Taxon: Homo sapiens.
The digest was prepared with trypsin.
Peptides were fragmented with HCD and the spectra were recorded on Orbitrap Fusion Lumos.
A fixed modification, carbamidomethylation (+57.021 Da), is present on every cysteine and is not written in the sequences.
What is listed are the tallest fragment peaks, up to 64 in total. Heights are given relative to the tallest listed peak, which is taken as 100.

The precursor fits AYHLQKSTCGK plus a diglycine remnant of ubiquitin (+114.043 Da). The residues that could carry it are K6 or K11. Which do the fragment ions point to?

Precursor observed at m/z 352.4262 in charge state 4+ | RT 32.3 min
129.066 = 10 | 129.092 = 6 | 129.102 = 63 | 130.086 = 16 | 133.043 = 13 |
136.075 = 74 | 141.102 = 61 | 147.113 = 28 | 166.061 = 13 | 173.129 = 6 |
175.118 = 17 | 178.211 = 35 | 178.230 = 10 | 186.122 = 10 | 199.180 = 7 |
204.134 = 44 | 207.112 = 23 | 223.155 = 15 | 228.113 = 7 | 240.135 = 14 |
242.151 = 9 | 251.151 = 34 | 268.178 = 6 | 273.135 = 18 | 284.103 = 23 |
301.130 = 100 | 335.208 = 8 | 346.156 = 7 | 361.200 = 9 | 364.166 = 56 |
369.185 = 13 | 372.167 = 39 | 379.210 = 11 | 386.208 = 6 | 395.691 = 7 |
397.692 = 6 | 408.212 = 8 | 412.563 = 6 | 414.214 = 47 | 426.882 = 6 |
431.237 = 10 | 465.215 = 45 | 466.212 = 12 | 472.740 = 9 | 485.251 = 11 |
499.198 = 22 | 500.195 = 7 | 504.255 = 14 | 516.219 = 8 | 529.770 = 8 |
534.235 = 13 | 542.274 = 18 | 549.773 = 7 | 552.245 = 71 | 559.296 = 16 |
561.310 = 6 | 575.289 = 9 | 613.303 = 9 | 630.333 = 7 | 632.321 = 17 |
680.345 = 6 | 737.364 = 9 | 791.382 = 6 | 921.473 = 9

The evidence from y3 at 364.166, y4 at 465.215 and y5 at 552.245 fits K6 and not K11. Site: K6. Peptide: AYHLQK[GG]STCGK.

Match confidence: high
Peak assignments:
129.102 → y1-H2O
130.086 → y1-NH3
133.043 → immonium C(cam)
136.075 → immonium Y
147.113 → y1
186.122 → y2-H2O
204.134 → y2
207.112 → a2
346.156 → y3-H2O
364.166 → y3
372.167 → b3
379.210 → int(HLQ)
397.692 → y6²⁺
414.214 → int(YHL)
465.215 → y4
485.251 → b4
534.235 → y5-H2O
542.274 → int(YHLQ)
552.245 → y5
613.303 → b5